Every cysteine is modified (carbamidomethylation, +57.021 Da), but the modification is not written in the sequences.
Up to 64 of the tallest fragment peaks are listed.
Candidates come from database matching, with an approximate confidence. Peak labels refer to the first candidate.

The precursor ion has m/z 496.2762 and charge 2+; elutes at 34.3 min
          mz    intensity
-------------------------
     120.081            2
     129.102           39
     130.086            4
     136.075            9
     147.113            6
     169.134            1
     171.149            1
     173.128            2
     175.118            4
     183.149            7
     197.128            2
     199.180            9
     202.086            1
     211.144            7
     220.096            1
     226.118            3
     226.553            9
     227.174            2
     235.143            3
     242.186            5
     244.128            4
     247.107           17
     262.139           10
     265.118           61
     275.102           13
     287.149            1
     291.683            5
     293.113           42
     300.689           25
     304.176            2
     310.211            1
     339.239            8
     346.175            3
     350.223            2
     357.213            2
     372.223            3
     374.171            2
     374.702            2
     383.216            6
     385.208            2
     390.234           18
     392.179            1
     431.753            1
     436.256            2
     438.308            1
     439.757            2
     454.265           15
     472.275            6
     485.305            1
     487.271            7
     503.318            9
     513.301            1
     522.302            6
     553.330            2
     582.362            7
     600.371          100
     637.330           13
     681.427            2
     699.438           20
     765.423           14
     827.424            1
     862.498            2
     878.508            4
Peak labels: y1 (147.113), y2 (262.139), y3 (390.234), y4 (503.318), y5 (600.371), y5++ (300.689), y6 (699.438), y6++ (350.223), y7 (862.498), y7++ (431.753), b2 (293.113), b3 (392.179), y1-H2O (129.102), y1-NH3 (130.086), y2-H2O (244.128), y3-H2O (372.223), y4-H2O (485.305), y5-H2O (582.362), y5-H2O++ (291.683), y6-H2O (681.427), b2-H2O (275.102), b3-H2O (374.171), b7-H2O (827.424), a2 (265.118), parent-H2O++ (487.271), int. VP-CO (169.134), int. PL-CO (183.149), int. VP (197.128), int. PL (211.144), int. LK (242.186), int. VPL (310.211), int. PLK (339.239), int. LKD (357.213), int. VPLK (438.308), int. PLKD (454.265), Y immonium (136.075)
Matches:
1. EYVPLKDK (prob. 99%)
Molecular formula: C46H74N10O14
Precursor error: -0.8 ppm
Matched intensity: 79%
Bond coverage: 7 of 7
Residues whose order the peaks leave open: none

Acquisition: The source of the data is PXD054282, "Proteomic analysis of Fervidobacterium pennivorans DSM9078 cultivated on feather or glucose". The sample was prepared from Fervidobacterium pennivorans DSM 9078. The sample: strain: DSM 9078; genome: CP003260. Proteins were cut into peptides with trypsin. Source instrument: Orbitrap Exploris 480.